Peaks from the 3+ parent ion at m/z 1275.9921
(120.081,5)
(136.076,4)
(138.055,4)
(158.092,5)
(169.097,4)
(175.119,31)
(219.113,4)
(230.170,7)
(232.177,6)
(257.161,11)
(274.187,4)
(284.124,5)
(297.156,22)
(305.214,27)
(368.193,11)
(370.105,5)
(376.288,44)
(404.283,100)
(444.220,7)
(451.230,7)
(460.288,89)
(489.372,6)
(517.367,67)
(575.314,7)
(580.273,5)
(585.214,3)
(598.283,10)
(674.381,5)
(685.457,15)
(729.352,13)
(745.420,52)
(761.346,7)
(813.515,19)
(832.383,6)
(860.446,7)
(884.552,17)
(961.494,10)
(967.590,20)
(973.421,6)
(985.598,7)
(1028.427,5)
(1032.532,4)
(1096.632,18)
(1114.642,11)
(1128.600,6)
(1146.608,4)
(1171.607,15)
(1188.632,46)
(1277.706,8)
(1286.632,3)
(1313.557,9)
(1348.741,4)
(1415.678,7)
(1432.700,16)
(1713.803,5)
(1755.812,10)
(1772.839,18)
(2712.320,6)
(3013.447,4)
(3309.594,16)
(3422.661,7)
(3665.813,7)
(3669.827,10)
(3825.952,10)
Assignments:
  120.081 imm F
  136.076 imm Y
  158.092 y1-NH3
  169.097 int(PA)
  175.119 y1
  219.113 int(AF)
  257.161 y2-NH3
  274.187 y2
  297.156 int(PAQ)
  305.214 whole tag
  368.193 int(PAQA)
  376.288 a1
  404.283 b1
  444.220 int(DART)
  460.288 y4
  489.372 a2
  517.367 b2
  575.314 y5
  585.214 int(PQDED)
  598.283 int(PAQATE)
  674.381 y6
  685.457 b4
  745.420 y7
  813.515 b5
  860.446 y8
  884.552 b6
  961.494 y9
  967.590 b7-H2O
  985.598 b7
  1096.632 b8-H2O
  1114.642 b8
  1171.607 y11-NH3
  1188.632 y11
  1277.706 b9
  1286.632 y12-NH3
  1348.741 b10
  1415.678 y13-NH3
  1432.700 y13
  1755.812 y16-NH3
  1772.839 y16
  2712.320 y24
  3013.447 y27
  3309.594 y30
  3422.661 y31
  3825.952 parent
Candidate: [TMTpro]-VLPAQATEYAFAFIQVPQDEDARTDAVDSVVR
Posterior probability: 99%
Mods: a TMTpro tag on the N-terminus; Elemental formula: C164[13C]7H266N42[15N]2O55; Calculated mass: 3824.9546 Da; Share of listed intensity explained: 87%; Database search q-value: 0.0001; Protein: Staphylococcal nuclease domain-containing protein 1 (Snd1, Q78PY7); Species: Mus musculus; Observed mass: 3824.954 Da; Order not shown by the fragments: P3-A4, F11-V16, P17-D19, E20-D21, A22-R23, S29-V30

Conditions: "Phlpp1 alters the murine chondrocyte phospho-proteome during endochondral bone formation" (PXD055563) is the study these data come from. The origin of the sample is Mus musculus. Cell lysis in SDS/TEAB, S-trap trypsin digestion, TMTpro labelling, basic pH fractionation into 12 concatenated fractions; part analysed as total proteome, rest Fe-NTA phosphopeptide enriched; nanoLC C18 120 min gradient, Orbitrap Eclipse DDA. Protease for the digest: trypsin.